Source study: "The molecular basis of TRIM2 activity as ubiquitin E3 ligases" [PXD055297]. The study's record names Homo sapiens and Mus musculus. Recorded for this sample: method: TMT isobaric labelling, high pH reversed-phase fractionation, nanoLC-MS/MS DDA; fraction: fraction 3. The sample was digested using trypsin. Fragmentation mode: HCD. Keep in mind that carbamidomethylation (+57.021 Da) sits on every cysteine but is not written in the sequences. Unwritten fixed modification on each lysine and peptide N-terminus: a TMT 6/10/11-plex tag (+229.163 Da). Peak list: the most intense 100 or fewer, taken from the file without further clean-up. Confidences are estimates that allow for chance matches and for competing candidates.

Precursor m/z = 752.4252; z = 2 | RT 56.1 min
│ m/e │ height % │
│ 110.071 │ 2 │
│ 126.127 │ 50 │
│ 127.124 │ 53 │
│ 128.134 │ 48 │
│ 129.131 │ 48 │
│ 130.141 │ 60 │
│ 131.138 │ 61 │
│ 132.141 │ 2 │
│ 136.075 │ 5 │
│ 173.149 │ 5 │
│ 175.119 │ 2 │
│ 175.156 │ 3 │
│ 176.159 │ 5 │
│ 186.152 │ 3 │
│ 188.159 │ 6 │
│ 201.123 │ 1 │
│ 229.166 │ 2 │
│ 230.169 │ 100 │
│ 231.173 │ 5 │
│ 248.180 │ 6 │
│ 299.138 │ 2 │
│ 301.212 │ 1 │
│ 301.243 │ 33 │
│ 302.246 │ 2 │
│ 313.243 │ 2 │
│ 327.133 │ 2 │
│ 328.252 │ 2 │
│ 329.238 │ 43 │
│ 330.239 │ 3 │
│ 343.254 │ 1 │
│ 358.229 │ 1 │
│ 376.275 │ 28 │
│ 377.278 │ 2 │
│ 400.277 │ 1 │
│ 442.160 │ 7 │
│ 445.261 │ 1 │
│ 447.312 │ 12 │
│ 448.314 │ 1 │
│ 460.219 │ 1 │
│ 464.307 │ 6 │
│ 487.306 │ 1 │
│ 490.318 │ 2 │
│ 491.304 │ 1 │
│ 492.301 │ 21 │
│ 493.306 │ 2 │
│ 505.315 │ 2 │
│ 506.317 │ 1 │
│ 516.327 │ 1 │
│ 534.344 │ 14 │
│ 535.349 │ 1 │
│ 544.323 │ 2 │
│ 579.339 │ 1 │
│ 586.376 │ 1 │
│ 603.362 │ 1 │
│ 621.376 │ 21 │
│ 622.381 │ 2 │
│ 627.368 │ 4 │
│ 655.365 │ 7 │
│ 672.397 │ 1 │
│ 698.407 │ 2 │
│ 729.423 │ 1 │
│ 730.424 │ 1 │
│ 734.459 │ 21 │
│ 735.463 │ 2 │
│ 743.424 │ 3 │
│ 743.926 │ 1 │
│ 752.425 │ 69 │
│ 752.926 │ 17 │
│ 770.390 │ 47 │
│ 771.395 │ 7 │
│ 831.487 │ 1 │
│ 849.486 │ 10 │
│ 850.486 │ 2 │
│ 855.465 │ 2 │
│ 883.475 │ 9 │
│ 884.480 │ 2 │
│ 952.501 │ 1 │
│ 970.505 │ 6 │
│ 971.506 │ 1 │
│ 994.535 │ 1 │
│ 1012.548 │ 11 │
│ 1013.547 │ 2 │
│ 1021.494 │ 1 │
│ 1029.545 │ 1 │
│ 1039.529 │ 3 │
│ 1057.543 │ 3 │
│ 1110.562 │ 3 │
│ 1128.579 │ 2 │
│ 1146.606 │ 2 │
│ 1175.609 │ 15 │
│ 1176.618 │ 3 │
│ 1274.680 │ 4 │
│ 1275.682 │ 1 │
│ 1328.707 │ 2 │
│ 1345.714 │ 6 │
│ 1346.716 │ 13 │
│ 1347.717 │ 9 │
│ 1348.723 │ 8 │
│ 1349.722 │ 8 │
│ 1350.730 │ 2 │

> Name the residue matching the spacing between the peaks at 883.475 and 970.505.
The spacing of 87.030 matches serine (S), whose residue mass is 87.032.

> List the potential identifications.
VYYDISSAK - firm, 99%

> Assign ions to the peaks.
126.127 [tag reporter] | 127.124 [tag reporter] | 128.134 [tag reporter] | 129.131 [tag reporter] | 130.141 [tag reporter] | 131.138 [tag reporter] | 132.141 [tag reporter 13C] | 136.075 [imm. Y] | 201.123 [IS internal] | 230.169 [whole tag] | 231.173 [whole tag 13C] | 299.138 [YY-CO internal] | 301.243 [a1] | 302.246 [a1 13C] | 327.133 [YY internal] | 329.238 [b1] | 330.239 [b1 13C] | 376.275 [y1] | 377.278 [y1 13C] | 442.160 [YYD internal] | 447.312 [y2] | 448.314 [y2 13C] | 464.307 [a2] | 492.301 [b2] | 493.306 [b2 13C] | 534.344 [y3] | 535.349 [y3 13C] | 603.362 [y4-H2O] | 621.376 [y4] | 622.381 [y4 13C] | 627.368 [a3] | 655.365 [b3] | 734.459 [y5] | 735.463 [y5 13C] | 743.424 [precursor-H2O(2+)] | 743.926 [precursor-H2O(2+) 13C] | 752.425 [precursor(2+)] | 752.926 [precursor(2+) 13C] | 770.390 [b4] | 771.395 [b4 13C] | 849.486 [y6] | 850.486 [y6 13C] | 883.475 [b5] | 884.480 [b5 13C] | 952.501 [b6-H2O] | 970.505 [b6] | 971.506 [b6 13C] | 994.535 [y7-H2O] | 1012.548 [y7] | 1013.547 [y7 13C] | 1029.545 [a7] | 1039.529 [b7-H2O] | 1057.543 [b7] | 1110.562 [b8-H2O] | 1128.579 [b8] | 1175.609 [y8] | 1176.618 [y8 13C]